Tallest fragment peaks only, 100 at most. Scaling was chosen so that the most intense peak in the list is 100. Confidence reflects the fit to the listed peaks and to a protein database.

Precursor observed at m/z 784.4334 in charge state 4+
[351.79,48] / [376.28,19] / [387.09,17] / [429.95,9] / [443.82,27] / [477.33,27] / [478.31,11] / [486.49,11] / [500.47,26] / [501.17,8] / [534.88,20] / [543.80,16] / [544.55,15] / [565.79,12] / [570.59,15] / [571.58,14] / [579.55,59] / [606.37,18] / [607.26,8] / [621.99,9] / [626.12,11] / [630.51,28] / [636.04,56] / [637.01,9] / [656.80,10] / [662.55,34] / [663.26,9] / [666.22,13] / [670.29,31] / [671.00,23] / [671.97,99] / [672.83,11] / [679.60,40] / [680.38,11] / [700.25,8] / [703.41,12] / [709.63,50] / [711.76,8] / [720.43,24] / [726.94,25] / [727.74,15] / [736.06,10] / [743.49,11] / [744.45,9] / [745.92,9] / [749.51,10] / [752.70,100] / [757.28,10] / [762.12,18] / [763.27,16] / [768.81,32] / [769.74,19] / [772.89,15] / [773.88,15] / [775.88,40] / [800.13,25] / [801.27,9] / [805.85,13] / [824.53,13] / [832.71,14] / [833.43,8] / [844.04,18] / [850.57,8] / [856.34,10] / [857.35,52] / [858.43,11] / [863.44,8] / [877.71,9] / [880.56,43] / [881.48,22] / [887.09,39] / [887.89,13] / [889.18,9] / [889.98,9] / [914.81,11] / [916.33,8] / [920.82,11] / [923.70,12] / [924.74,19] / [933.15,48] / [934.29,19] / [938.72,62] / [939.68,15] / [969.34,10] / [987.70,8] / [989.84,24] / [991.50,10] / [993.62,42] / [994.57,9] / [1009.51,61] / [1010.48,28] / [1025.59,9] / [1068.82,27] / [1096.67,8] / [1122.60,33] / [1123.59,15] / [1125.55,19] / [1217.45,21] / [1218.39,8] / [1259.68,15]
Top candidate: [TMT6plex]-K[TMT6plex]DALLSALSIQNYHLEC[Carbamidomethyl]NETK[TMT6plex]
How sure: secure, 99%
Mods: a TMT 6/10/11-plex tag on the N-terminus, a TMT 6/10/11-plex tag on K1, carbamidomethylation on C17 and a TMT 6/10/11-plex tag on K21
Formula: C129[13C]12H231N32[15N]3O42S
Monoisotopic mass: 3133.7050 Da
Share of listed intensity explained: 54%
Bond coverage: 16 of 20
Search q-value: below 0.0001
Protein match: Spectrin beta chain, non-erythrocytic 1 (SPTBN1, Q01082)
Location: 948-968
Taxon: Homo sapiens
Measured neutral mass: 3133.704 Da
Assigned peaks: 351.79 (b2^2+), 376.28 (y1), 477.33 (y2), 478.31 (y2 M+1), 500.47 (b5^2+), 579.55 (b7^2+), 606.37 (y3), 607.26 (y3 M+1), 636.04 (b8^2+), 671.97 (b14^3+), 679.60 (b9^2+), 709.63 (b15^3+), 720.43 (y4), 736.06 (b10^2+), 752.70 (b16^3+), 768.81 (y10^2+), 800.13 (b11^2+), 857.35 (b12^2+), 880.56 (y5), 881.48 (y5 M+1), 887.09 (b19^3+), 933.15 (y13^2+), 938.72 (b13^2+), 989.84 (y14^2+), 1009.51 (y6), 1010.48 (y6 M+1), 1068.82 (y16^2+ or b6-18), 1122.60 (y7), 1123.59 (y7 M+1), 1217.45 (y19^2+), 1259.68 (y8)

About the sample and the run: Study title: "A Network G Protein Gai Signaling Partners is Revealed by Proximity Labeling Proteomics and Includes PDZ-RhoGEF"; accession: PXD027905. The sample under study is from Homo sapiens. The study used BioID2 proximity labeling in intact cells to find proteins that selectively interact with the GTP-bound (active) form of Gαi1. Biotinylated proteins from cells expressing BioID2-tagged Gαi1 constructs, including a constitutively active mutant, were compared by TMT 10-plex quantitative proteomics. All conditions are multiplexed in one pooled, fractionated sample. The proteins underwent trypsin digestion. These are CID spectra acquired on Orbitrap Fusion. Low-resolution MS/MS; allow 0.5 m/z on fragment masses.